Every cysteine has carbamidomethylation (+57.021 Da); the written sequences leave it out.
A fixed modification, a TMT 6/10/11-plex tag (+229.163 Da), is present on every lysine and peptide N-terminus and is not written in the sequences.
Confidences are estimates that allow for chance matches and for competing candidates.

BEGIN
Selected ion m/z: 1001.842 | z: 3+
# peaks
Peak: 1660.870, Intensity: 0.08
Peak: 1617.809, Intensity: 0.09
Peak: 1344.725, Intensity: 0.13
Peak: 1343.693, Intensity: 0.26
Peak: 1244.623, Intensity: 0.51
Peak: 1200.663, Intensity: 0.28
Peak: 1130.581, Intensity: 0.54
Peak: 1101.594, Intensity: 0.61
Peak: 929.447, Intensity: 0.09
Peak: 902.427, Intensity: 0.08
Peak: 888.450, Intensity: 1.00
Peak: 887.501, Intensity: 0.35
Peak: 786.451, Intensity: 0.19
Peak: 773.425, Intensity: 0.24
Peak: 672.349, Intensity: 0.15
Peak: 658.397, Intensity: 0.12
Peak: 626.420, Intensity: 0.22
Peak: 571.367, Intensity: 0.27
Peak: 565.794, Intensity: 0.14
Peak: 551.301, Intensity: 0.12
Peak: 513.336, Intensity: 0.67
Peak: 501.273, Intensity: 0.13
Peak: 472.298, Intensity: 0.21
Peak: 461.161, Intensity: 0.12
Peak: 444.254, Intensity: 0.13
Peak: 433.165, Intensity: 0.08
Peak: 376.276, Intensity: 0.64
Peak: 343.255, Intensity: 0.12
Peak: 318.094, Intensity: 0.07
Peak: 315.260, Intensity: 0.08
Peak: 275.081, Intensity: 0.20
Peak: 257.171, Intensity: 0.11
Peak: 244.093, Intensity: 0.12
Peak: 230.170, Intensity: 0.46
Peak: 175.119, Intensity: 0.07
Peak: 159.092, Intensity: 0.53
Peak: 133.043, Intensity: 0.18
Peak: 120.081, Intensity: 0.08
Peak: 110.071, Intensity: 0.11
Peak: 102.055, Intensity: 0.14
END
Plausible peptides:
#1 LEVSDDLENVCNWVVDTCLHK	99%
Formula: C124[13C]8H209N31[15N]2O42S2
Intensity explained: 88%
Bonds covered: 16 of 20
From protein: Protein phosphatase 1B (Ppm1b, P35815)
Protein positions: 262-282
Residues whose order the peaks leave open: L7-E8, C11-W13, V15-D16
Peak labels:
102.055  imm(E)
110.071  imm(H)
133.043  imm(C(cam))
159.092  imm(W)
230.170  whole tag
244.093  internal-EN
257.171  y2^2
275.081  internal-CN
315.260  a1
318.094  internal-SDD
343.255  b1
376.276  y1
444.254  y5^2
461.161  internal-CNW
472.298  b2
513.336  y2
551.301  y7^2
571.367  b3
626.420  y3
658.397  b4
773.425  b5
786.451  y4
887.501  y5
888.450  b6
1101.594  y7
1130.581  b8
1200.663  y8
1244.623  b9
1343.693  b10

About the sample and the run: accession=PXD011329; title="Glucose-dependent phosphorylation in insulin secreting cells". The sample is from Rattus norvegicus. The sample: strain: INS-1E; material: cell lysate; medium: Krebs-Ringer bicarbonate HEPES buffer; extract: TiO2 phosphopeptide-enriched; multiplexed conditions: high glucose 16.7 mM and low glucose 2.5 mM at 5, 30 and 60 min. Enzyme used for proteolysis: trypsin. The spectra were recorded on LTQ Orbitrap Elite.